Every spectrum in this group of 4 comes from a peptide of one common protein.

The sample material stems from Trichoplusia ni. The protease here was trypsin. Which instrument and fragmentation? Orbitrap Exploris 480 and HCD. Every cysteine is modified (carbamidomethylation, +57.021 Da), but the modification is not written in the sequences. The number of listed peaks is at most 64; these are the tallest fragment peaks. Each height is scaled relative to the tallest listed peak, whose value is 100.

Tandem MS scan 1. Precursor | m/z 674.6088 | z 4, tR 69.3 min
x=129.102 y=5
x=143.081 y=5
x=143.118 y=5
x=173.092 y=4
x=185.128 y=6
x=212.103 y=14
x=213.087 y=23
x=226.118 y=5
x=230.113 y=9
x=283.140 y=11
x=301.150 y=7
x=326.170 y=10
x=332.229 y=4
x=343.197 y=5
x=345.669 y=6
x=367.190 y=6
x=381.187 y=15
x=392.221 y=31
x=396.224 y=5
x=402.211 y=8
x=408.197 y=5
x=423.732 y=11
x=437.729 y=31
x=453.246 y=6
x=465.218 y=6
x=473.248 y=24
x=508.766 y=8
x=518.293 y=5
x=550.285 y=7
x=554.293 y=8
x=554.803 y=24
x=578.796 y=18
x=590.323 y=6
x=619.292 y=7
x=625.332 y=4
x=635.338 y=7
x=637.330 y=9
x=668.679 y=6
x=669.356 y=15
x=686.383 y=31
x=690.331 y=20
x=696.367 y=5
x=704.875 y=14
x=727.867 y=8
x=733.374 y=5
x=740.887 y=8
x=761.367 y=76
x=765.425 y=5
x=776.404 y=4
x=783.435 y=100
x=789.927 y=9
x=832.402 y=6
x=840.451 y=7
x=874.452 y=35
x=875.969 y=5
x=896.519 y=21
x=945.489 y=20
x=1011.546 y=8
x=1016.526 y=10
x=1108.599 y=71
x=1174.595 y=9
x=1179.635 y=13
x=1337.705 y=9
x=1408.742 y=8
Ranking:
1. AAGAHGPGAALAATGIAGTAPDLPPAGEGKK - 0.99
Ions assigned: 783.435 = y8, 761.367 = b10, 1108.599 = y11, 874.452 = b11, 392.221 = y8^2, 437.729 = b11^2, 686.383 = y7, 473.248 = b12^2, 554.803 = y11^2, 213.087 = PD internal, 896.519 = y9, 945.489 = b12, 690.331 = b9, 578.796 = b15-H2O^2, 381.187 = b10^2, 669.356 = y14^2, 212.103 = GPG internal, 704.875 = y15^2, 1179.635 = y12, 283.140 = GPGA internal, 1016.526 = b13, 326.170 = PDL internal, 1337.705 = y14, 789.927 = y17^2, 1174.595 = b15, 230.113 = ATG internal, 1011.546 = y10, 508.766 = b13^2, 1408.742 = y15, 635.338 = b16-H2O^2, 301.150 = AATG internal, 840.451 = y18^2, 550.285 = b14-H2O^2, 619.292 = b8, 185.128 = AL internal, 345.669 = b9^2, 590.323 = y12^2, 465.218 = b6, 129.102 = y1-H2O, 518.293 = y5, 408.197 = b5, 343.197 = ATGI internal, 143.081 = b2, 696.367 = y15-NH3^2, 875.969 = y19^2, 765.425 = y8-H2O, 226.118 = PGA internal, 733.374 = a10, 332.229 = y3, 173.092 = AT internal

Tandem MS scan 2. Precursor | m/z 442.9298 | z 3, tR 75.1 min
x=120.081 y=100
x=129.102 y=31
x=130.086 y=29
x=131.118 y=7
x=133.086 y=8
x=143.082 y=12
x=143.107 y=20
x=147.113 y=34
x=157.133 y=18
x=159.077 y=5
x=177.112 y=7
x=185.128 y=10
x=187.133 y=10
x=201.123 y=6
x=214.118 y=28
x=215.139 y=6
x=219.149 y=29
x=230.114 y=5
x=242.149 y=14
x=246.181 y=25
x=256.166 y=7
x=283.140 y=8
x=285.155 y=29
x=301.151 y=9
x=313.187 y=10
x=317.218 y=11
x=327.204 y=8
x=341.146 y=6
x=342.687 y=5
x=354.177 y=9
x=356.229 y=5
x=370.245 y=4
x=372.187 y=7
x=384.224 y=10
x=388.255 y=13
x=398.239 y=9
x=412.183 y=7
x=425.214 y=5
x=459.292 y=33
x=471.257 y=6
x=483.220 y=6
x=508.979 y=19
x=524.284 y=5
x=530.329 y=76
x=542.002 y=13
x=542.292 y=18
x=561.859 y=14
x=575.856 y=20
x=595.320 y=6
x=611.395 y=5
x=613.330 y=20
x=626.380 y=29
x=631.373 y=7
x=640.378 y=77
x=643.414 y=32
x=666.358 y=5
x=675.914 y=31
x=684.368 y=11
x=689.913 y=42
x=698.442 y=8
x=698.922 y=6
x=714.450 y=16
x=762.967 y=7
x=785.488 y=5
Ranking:
1. LQSAAAAALAAAAVK - 0.99
Ions assigned: 530.329 = y6, 147.113 = y1, 459.292 = y5, 643.414 = y7, 129.102 = y1-H2O, 285.155 = AAAA internal, 130.086 = y1-NH3, 214.118 = AAA internal, 246.181 = y2, 613.330 = b7, 542.292 = b6, 714.450 = y8, 242.149 = b2, 388.255 = y4, 317.218 = y3, 684.368 = b8, 313.187 = AAAV internal, 301.151 = SAAA internal, 327.204 = AAAL internal, 256.166 = AAL internal, 471.257 = b5, 595.320 = b7-H2O, 524.284 = b6-H2O, 230.114 = SAA internal, 666.358 = b8-H2O, 785.488 = y9, 370.245 = y4-H2O

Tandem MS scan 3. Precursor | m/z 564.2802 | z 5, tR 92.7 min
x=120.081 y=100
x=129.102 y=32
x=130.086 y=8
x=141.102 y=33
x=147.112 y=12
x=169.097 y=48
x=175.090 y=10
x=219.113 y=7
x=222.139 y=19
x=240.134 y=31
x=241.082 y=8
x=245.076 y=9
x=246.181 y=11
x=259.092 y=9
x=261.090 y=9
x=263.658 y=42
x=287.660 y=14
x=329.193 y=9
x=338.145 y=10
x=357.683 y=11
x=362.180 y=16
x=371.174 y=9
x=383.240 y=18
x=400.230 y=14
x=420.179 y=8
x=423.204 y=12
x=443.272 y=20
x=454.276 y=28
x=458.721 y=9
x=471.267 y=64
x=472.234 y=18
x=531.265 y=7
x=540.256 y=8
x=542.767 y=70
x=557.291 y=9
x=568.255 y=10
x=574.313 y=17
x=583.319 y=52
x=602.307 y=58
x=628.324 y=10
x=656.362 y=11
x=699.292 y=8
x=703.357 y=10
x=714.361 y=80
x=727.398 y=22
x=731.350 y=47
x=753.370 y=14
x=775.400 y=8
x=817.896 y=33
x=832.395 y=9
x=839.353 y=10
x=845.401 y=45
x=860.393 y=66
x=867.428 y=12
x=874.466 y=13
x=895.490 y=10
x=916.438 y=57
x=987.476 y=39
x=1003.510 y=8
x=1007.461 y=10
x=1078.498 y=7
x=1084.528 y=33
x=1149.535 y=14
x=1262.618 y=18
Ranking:
1. ATRAAMEEFAAIKDEVPAAMMEAHVK - 0.99
Ions assigned: 120.081 = immonium F, 714.361 = y6, 542.767 = y10^2, 860.393 = b8, 471.267 = b5, 602.307 = b6, 916.438 = y8, 583.319 = y5, 169.097 = PA internal, 731.350 = b7, 845.401 = y7, 987.476 = y9, 817.896 = b15^2, 1084.528 = y10, 141.102 = PA-CO internal, 129.102 = y1-H2O, 240.134 = PAA internal, 454.276 = y4, 443.272 = a5, 1262.618 = b12, 383.240 = y3, 574.313 = a6, 362.180 = y10^3, 753.370 = b14^2, 1149.535 = b11, 400.230 = b4, 147.112 = y1, 867.428 = b16^2, 423.204 = y7^2, 246.181 = y2, 357.683 = y6^2, 1007.461 = b9, 338.145 = EAH internal, 703.357 = a7, 832.395 = a8, 329.193 = b3, 371.174 = PAAM internal, 245.076 = DE internal, 259.092 = EE internal, 261.090 = ME internal, 458.721 = y8^2, 130.086 = y1-NH3, 241.082 = EE-H2O internal, 1078.498 = b10, 219.113 = FA internal

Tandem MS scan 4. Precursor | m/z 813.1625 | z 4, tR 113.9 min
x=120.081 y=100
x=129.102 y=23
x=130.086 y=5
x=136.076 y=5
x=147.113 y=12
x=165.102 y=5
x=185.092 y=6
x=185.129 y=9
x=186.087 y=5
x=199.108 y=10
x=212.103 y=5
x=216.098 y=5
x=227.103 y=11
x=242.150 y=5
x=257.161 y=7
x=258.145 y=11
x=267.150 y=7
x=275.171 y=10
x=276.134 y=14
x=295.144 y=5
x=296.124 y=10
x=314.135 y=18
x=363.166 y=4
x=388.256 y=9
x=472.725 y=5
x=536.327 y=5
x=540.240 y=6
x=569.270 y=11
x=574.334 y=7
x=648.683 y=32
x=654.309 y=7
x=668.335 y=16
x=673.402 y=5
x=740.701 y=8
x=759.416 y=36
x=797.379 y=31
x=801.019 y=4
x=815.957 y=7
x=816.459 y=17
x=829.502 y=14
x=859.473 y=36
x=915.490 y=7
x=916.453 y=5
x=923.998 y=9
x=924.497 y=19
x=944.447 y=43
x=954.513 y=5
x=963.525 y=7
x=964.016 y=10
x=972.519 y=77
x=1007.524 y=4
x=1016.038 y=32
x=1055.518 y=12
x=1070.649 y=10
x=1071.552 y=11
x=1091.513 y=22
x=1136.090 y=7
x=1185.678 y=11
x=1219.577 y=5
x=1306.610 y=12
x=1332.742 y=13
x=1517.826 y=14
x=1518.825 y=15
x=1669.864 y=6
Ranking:
1. KDGGPNVEFFQSPESLGQFDQIRVWLQK - 0.99
Ions assigned: 120.081 = immonium F, 972.519 = y16^2, 944.447 = b9, 759.416 = y12^2, 859.473 = y14^2, 648.683 = y16^3, 1016.038 = y17^2, 797.379 = b8, 129.102 = y1-H2O, 1091.513 = b10, 924.497 = y15^2+i, 314.135 = SPE internal, 668.335 = b7, 1518.825 = y12+i, 276.134 = b6-H2O^2, 1517.826 = y12, 829.502 = y6, 1332.742 = y10, 1306.610 = b12, 147.113 = y1, 1185.678 = y9, 227.103 = b2-NH3, 258.145 = y2-NH3, 569.270 = b6, 1071.552 = y18-NH3^2, 275.171 = y2, 296.124 = SPE-H2O internal, 964.016 = y16-NH3^2, 1070.649 = y8, 923.998 = y15^2, 388.256 = y3, 257.161 = y2-H2O, 963.525 = y16-H2O^2, 915.490 = y15-NH3^2, 815.957 = y13^2, 574.334 = y4, 267.150 = FF-CO internal, 185.092 = SP internal, 673.402 = y5, 186.087 = GQ internal, 216.098 = QS internal, 1219.577 = b11, 472.725 = b9^2, 295.144 = FF internal, 130.086 = y1-NH3, 916.453 = a9, 212.103 = PN internal, 242.150 = QI internal, 363.166 = FQS internal, 1007.524 = y17-NH3^2

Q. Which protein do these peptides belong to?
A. SWI/SNF complex subunit SMARCC2 (LOC113499562, A0A7E5W5W6).

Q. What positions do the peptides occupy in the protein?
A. KDGGPNVEFFQSPESLGQFDQIRVWLQK (8-35), ATRAAMEEFAAIKDEVPAAMMEAHVK (699-724), AAGAHGPGAALAATGIAGTAPDLPPAGEGKK (725-755), LQSAAAAALAAAAVK (814-828).

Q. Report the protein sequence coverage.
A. The covered part amounts to 100 of 950 residues (11%).